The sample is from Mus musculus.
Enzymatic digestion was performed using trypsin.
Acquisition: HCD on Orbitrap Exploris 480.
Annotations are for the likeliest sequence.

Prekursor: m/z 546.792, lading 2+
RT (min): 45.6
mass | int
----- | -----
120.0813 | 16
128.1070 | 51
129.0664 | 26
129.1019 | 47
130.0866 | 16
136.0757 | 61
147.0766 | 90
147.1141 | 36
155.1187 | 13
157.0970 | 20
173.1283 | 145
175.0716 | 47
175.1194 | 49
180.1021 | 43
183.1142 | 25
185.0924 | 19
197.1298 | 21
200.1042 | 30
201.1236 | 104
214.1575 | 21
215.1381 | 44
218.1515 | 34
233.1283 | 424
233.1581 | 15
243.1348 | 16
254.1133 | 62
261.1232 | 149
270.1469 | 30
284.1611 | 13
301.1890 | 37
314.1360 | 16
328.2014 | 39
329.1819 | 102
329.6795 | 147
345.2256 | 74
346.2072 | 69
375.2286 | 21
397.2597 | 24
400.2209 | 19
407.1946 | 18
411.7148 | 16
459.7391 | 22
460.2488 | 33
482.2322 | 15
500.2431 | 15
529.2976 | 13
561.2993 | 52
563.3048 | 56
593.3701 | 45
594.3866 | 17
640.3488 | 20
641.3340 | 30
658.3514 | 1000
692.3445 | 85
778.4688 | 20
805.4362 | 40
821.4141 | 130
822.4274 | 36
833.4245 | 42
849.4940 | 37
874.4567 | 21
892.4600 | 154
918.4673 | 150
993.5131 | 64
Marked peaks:
y1 +K: 147.1141
y3 +VE: 375.2286
y5 +ST: 563.3048
y6 +E: 692.3445
y7 +L: 805.4362
y8 +S: 892.4600
y9 +T: 993.5131
b2 +VT: 201.1236
y1-H2O: 129.1019
y1-NH3: 130.0866
y8-H2O: 874.4567
b2-H2O: 183.1142
b3-H2O: 270.1469
a2: 173.1283
ID: VTSLESTVEK (confidence 99%)
Modifications: none
Molecular formula: C46H81N11O19
Calculated mass: 1091.5710 Da
Intensity explained: 19%
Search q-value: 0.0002
Protein: C-type lectin domain family 10 member A (Clec10a, P49300)
Location: 121-130
Measured neutral mass: 1091.569 Da
Order not shown by the fragments: S6-T7, V8-E9
Likely co-fragmented peptide: SSPYPTDVAR [z=2] - b2 175.0716, y1 175.1194, y3 345.2256, y5 561.2993, y6 658.3514, y7 821.4141, y8 918.4673